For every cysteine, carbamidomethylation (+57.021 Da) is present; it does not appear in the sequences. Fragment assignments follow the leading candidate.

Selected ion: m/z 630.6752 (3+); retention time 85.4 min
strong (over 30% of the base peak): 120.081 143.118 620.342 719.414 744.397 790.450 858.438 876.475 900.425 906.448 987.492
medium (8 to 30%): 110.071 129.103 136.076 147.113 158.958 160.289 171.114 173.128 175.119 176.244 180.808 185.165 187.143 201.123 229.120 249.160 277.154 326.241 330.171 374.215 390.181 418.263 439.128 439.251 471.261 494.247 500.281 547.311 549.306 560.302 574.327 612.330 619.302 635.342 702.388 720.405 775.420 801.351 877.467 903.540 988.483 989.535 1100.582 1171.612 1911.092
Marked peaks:
147.113	y1 +K
418.263	y4 +TAV
549.306	y5 +M
620.342	y6 +A
719.414	y7 +V
790.450	y8 +A
903.540	y9 +L
500.281	b4
744.397	b6 +MI
858.438	b7 +N
987.492	b8 +E
494.247	b8²⁺
1100.582	b9 +L
1171.612	b10 +A
129.103	y1-H2O
201.123	y4-NH3²⁺
702.388	y7-NH3
Candidate peptides:
1. KLEEMINELAVAMTAVK	0.99
Modified residues: none | Precursor error: +1.9 ppm | Share of listed intensity explained: 41% | Cleavages seen: 10 of 16 | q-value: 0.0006 | Source protein: Transmembrane emp24 domain-containing protein 2 (Tmed2, Q9R0Q3) | Residues: 129-145 | Precursor neutral mass: 1889.004 Da

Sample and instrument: Source species: Mus musculus. Conditions of this sample: material: primary myoblasts; genotype: floxed control (Tnf flox); time: 2 days differentiation; extract: cytoplasmic protein fraction. Proteolysis: trypsin. These are HCD spectra acquired on Orbitrap Exploris 480.